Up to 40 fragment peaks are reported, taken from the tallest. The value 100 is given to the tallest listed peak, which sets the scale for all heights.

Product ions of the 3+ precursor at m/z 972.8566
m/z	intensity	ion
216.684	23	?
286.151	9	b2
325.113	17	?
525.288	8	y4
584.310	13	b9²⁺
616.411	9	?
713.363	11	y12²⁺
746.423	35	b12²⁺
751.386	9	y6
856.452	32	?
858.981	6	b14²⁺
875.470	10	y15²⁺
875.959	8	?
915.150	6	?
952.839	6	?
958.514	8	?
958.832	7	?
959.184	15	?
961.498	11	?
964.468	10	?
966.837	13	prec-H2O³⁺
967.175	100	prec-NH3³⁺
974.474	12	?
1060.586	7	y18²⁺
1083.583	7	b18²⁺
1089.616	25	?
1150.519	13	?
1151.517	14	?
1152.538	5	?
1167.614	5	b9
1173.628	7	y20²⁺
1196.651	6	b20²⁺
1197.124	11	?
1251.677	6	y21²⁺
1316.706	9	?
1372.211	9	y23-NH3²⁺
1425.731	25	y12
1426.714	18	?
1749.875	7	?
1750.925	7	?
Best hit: REERPENKKPVKPQSSFKPENHVR 90%
Mods: none | Elemental formula: C126H206N42O38 | Calculated mass: 2915.5478 Da | Mass error: +0.1 ppm | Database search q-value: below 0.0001 | Protein match: Protein PRRC2C (Prrc2c, Q3TLH4) | Residues: 1262-1285 | Protein's organism: Mus musculus | Observed mass: 2915.548 Da

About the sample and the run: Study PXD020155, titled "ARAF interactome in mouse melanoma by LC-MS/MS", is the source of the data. The sample originates from Mus musculus. The peptides come from proteins digested with trypsin. MS/MS on Q Exactive HF-X, fragmentation by HCD.